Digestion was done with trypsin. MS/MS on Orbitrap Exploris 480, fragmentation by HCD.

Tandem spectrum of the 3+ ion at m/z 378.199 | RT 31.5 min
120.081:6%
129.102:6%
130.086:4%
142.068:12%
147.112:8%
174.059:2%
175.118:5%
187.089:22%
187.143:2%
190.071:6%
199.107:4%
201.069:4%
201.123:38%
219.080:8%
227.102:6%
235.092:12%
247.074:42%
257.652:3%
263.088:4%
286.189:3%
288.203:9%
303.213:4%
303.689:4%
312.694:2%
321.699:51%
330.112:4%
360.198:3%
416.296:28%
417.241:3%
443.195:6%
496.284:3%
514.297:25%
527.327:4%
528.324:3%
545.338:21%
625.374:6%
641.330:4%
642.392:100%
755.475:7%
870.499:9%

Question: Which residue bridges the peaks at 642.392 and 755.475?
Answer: The spacing comes out at 113.083. That corresponds to leucine or isoleucine (L/I), residue mass 113.084.

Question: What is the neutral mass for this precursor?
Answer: Subtract 1.00728 from the m/z and multiply the result by 3: 1131.575 Da.

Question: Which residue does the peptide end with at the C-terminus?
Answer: The residue is lysine (K).

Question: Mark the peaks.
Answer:
y1 +K: 147.112
y2 +R: 303.213
y3 +I: 416.296
y4 +E: 545.338
y5 +P: 642.392
y5^2: 321.699
y6 +I: 755.475
y7 +D: 870.499
b2 +MM: 263.088
y1-18: 129.102
y1-17: 130.086
y2-17: 286.189
y4-18: 527.327
y5-18^2: 312.694
a2: 235.092
int. PE-28: 199.107
int. MD-28: 219.080
int. PE: 227.102
int. MD: 247.074
int. PEIR: 496.284

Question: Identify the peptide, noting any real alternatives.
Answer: MMDIPEIRK
Posterior probability: 99%

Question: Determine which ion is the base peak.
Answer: m/z 642.392: y5, the last 5 residues (PEIRK), charge 1+.

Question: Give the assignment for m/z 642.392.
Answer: m/z: 642.392 | Ion: y5 | Description: the last 5 residues (PEIRK), charge 1+

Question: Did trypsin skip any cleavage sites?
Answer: Yes, 1; the enzyme did not cut after R8.